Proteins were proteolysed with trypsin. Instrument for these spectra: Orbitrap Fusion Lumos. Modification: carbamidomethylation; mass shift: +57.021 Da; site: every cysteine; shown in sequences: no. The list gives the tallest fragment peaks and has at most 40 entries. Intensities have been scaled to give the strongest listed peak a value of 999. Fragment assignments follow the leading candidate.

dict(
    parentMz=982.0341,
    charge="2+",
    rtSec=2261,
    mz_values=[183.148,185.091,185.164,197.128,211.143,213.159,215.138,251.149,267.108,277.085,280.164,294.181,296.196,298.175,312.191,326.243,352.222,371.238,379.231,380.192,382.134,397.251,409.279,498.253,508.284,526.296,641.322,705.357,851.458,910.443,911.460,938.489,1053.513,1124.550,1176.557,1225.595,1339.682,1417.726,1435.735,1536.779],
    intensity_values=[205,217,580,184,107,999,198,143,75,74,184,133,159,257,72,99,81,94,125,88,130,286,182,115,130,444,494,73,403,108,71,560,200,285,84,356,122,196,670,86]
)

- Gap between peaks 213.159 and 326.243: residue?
  Between the peaks lies a gap of 113.084, matching leucine or isoleucine (L/I), for which the residue mass is 113.084.

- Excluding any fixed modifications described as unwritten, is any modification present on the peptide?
  Yes; deamidation on N14.

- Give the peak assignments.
  - y3, 397.251
- y4, 526.296
- y5, 641.322
- y7, 851.458
- y8, 938.489
- y9, 1053.513
- y10, 1124.550
- y11, 1225.595
- y13, 1435.735
- y14, 1536.779
- b2, 213.159
- b3, 326.243
- y4-18, 508.284
- y13-18, 1417.726
- b4-18, 409.279
- a2, 185.164
- int PL-28, 183.148
- int SP, 185.091
- int LT-18, 197.128
- int PL, 211.143
- int LT, 215.138
- int HL, 251.149
- int EH, 267.108
- int SPI-18, 280.164
- int TPL-18, 294.181
- int SPI, 298.175
- int TPL, 312.191
- int EHL, 380.192
- int N[Deamidated]EH, 382.134
- int PLTAD, 498.253
- int PIN[Deamidated]EHL, 705.357

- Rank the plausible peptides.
  IVLTTPLTADSPIN[Deamidated]EHLK
Confidence: 99%

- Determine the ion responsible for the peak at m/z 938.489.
  Assignment for m/z 938.489: y8, i.e. the last 8 residues (SPINEHLK), charge 1+.

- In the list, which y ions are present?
  y3, y4, y5, y7, y8, y9, y10, y11, y13 and y14.

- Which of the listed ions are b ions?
  b2 and b3.

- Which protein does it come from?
  4-hydroxyphenylpyruvate dioxygenase (Fjoh_0729, A5FM06), residues 78 to 95.